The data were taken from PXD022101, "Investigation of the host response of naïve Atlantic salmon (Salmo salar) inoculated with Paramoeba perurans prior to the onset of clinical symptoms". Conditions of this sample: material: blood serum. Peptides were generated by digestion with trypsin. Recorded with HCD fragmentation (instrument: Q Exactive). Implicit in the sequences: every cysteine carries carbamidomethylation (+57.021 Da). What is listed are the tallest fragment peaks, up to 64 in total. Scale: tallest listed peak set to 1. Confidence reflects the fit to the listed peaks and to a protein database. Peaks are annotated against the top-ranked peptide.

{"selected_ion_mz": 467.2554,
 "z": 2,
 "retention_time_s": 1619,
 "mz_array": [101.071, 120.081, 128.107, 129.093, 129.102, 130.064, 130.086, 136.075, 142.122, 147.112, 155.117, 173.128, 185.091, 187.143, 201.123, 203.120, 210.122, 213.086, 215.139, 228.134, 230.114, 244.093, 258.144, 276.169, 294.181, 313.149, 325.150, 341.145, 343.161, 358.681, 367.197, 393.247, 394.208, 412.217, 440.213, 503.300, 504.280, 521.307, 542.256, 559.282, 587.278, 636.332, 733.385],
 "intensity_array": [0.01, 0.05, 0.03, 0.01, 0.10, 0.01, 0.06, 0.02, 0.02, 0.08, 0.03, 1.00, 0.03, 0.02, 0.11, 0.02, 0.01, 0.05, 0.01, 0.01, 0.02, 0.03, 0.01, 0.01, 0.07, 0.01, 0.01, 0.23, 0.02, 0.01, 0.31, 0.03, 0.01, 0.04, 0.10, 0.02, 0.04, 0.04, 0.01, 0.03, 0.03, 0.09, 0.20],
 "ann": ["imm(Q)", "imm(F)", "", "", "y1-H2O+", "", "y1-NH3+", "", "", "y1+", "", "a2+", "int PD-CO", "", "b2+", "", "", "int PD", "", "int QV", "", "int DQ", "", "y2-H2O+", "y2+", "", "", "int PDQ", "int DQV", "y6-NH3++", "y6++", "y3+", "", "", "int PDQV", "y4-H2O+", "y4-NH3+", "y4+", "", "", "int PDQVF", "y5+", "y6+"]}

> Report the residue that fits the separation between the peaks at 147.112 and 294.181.
The gap amounts to 147.069; the matching residue is phenylalanine (F) at residue mass 147.068.

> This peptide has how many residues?
It contains 8 residues.

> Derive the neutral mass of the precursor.
M = (m/z − 1.00728) × 2 = 932.496 Da.

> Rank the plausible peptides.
{"SLPDQVFK": "near certain"}